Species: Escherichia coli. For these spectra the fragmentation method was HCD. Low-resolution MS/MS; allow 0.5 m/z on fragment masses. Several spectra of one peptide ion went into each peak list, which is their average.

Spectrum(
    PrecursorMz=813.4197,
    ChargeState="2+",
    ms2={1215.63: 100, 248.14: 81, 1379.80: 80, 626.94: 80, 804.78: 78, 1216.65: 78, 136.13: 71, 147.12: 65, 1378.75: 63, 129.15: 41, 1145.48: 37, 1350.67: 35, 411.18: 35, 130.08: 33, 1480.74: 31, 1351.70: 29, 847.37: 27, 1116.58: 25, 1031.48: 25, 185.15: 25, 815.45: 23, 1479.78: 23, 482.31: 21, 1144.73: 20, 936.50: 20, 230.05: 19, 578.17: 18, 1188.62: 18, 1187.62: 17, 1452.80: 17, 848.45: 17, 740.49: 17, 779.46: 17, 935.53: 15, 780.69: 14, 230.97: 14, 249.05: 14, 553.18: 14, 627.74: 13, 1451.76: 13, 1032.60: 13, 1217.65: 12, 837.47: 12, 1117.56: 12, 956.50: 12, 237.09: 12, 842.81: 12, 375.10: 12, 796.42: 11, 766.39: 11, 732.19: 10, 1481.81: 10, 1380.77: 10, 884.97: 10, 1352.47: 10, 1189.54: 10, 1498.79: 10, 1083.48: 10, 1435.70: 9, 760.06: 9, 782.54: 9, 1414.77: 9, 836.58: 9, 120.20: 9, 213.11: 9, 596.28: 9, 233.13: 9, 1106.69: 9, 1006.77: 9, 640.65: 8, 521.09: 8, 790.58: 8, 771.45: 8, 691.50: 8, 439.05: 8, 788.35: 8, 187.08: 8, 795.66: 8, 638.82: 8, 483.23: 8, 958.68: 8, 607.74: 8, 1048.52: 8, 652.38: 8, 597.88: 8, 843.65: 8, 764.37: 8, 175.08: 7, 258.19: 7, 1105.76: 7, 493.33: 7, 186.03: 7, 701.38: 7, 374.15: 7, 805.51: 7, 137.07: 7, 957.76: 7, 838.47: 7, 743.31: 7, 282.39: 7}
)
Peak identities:
b11 1215.63
y2 248.14
y11++ 626.94
p-H2O++ 804.78
b11 iso1 1216.65
imm(Y) 136.13
y1 147.12
b12 1378.75
y1-H2O 129.15
y12-NH3 or a12 1350.67
y3 411.18
b7 847.37
a10 1116.58
b9 1031.48
b13 1479.78
y4 482.31
b10 1144.73
b5 578.17
a11 1187.62
b7 iso1 848.45
b13++ 740.49
y7 779.46
y8 935.53
a13 1451.76
b9 iso1 1032.60
imm(F) 120.20
b4 521.09
y4 iso1 483.23
y9 1048.52
y10 1105.76
a4 493.33
b3 374.15
Interpretation: Q[-17.0265]FDFGLRPSIAYTK - secure
Theoretical neutral mass: 1624.8249 Da | Matched intensity: 55% | From protein: Outer membrane porin F (ompF, P02931) | Protein's organism: Escherichia coli | Order not fixed by the main ion series: Q1-D3, P8-S9